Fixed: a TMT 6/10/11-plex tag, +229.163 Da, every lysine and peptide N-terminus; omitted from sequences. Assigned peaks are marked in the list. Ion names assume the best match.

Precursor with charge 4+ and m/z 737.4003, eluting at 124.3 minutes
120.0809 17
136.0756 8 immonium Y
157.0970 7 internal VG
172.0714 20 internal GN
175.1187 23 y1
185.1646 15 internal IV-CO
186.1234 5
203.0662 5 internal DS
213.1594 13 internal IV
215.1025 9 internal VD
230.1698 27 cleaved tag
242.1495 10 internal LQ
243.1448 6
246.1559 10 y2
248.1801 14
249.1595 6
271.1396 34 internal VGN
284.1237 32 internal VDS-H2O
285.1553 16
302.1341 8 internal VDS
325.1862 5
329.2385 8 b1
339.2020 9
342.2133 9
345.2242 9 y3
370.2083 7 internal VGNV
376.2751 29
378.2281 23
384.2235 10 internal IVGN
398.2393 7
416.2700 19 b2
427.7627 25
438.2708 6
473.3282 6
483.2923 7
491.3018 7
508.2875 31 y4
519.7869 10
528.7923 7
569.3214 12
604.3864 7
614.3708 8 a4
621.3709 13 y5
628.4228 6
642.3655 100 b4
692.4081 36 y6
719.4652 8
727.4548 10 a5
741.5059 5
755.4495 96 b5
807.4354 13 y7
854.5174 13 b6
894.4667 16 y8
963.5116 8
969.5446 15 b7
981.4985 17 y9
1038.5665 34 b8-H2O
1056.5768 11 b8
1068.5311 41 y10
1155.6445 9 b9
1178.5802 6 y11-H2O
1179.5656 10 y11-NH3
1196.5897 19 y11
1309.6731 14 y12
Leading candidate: VSPEIVDSVIVGNVLQSSSDAIYVAR
Chance of being right: 99%
Matched intensity: 75% | Bond coverage: 20 of 25 | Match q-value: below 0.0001 | Species: Equus caballus | Neutral mass: 2945.572 Da | Order taken from the database: P3-E4, I10-V14

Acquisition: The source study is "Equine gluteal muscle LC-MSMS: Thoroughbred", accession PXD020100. The sample derives from Equus caballus. Snap-frozen gluteus medius lysed in RIPA with protease inhibitors, FASP trypsin digestion, TMT11 labelling, fractionation, 125 min PepMap RSLC nanoLC, Q Exactive HF-X, top-20 HCD (120k MS1, 45k MS2). Conditions of this sample: strain: Thoroughbred; material: gluteus medius muscle; mixed groups: 5 RER-susceptible and 5 control horses in one TMT11 multiplex. Enzymatic digestion was performed using trypsin.